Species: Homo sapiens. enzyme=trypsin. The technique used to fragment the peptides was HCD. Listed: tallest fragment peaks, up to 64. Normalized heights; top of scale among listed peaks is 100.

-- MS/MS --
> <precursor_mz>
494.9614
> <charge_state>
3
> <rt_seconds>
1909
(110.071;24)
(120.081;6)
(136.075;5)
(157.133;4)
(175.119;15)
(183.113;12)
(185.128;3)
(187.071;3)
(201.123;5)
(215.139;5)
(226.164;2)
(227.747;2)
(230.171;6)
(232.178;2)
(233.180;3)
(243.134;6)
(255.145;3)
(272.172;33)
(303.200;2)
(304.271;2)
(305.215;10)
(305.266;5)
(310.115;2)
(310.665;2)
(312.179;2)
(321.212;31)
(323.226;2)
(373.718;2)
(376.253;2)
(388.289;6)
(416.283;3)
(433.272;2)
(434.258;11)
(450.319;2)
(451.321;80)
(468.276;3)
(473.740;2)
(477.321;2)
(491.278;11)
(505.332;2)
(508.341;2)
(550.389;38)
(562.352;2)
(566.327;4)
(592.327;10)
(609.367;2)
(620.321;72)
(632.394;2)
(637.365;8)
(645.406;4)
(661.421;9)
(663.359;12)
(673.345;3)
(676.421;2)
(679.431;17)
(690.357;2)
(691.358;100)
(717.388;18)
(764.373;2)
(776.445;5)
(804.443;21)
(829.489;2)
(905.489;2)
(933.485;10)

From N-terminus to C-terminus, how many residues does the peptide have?
A total of 8 residues.

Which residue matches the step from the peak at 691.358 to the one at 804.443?
Gap: 113.085 | Match: leucine or isoleucine (L/I) | Residue mass: 113.084

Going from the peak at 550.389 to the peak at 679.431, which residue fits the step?
For a gap of 129.042, the match is glutamate (E), with residue mass 129.043.

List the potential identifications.
- (tmtpro)-EGEALEVK(tmtpro) - near certain, 99%

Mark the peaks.
691.358: b4, 451.321: y1, 620.321: b3, 550.389: y2, 804.443: b5, 679.431: y3, 663.359: a4, 491.278: b2, 434.258: b1, 592.327: a3, 933.485: b6, 305.215: cleaved tag, 661.421: y3-18, 243.134: int(LE), 776.445: a5, 215.139: int(LE-28), 157.133: int(AL-28), 673.345: b4-18, 187.071: int(GE), 185.128: int(AL), 226.164: y1^2, 905.489: a6